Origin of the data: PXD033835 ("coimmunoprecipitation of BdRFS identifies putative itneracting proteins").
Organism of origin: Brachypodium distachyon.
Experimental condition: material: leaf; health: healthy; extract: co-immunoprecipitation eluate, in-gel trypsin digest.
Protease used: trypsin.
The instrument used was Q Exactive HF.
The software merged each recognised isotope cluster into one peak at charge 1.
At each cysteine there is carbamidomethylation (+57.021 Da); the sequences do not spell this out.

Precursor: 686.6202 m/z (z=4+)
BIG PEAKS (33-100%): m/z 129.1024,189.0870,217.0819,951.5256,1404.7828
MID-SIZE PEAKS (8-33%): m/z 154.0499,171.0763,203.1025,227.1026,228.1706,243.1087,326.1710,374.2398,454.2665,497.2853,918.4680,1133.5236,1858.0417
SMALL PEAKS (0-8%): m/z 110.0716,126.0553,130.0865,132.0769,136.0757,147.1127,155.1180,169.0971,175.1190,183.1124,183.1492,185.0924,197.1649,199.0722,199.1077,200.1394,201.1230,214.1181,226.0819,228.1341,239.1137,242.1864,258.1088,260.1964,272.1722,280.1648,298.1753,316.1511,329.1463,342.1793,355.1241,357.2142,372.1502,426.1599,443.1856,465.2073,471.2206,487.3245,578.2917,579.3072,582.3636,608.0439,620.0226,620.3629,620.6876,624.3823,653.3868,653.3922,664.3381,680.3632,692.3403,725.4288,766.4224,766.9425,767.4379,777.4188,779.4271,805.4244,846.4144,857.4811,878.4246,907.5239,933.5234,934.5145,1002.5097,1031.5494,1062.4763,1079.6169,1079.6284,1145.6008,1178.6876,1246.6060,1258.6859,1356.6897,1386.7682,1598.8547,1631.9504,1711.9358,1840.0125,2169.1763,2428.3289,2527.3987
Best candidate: KDLPIDLIQDDQINNFLFLMPIK [0.85]
Modifications: none | Elemental formula: C127H203N29O36S | Calculated mass: 2742.4666 Da | Precursor error: -5.4 ppm | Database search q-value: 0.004 | Precursor neutral mass: 2742.452 Da
Annotation: y1 147.1127, y2 260.1964, y15++ 918.4680, y17++ 1031.5494, y19++ 1145.6008, b3 357.2142, b4 454.2665, y1-H2O 129.1024, y1-NH3 130.0865, y2-H2O 242.1864, b2-NH3 227.1026